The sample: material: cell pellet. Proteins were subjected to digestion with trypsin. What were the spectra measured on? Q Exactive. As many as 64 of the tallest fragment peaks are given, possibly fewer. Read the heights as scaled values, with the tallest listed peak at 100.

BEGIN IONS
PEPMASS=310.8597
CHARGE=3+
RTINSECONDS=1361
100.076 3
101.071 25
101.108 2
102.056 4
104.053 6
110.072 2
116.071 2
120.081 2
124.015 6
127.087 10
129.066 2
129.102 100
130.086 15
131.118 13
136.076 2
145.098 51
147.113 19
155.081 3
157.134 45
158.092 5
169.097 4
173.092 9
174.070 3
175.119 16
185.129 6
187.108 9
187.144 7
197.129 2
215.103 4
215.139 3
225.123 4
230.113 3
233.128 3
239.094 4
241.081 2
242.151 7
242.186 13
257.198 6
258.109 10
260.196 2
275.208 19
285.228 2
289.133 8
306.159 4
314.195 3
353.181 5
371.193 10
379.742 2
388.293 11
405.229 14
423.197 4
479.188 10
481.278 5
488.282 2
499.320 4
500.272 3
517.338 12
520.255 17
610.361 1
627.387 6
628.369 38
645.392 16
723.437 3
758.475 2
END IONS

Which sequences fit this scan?
#1 TALQELKK (0.99)

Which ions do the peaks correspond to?
y1 (147.11); y2 (275.21); y3 (388.29); y4 (517.34); y5 (645.39); y6 (758.48); y6++ (379.74); b2 (173.09); y1-H2O (129.10); y1-NH3 (130.09); y2-H2O (257.20); y4-H2O (499.32); y5-H2O (627.39); y5-NH3 (628.37); y5-H2O++ (314.20); b2-H2O (155.08); a2 (145.10); internal-LQE-H2O (353.18); internal-LQE (371.19); imm(Q) (101.07); imm(K) (101.11); imm(E) (102.06)

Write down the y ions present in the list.
y1, y2, y3, y4, y5 and y6.

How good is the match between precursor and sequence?
Computed m/z 310.8588, giving +2.9 ppm error.

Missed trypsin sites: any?
Number missed: 1, directly after K7.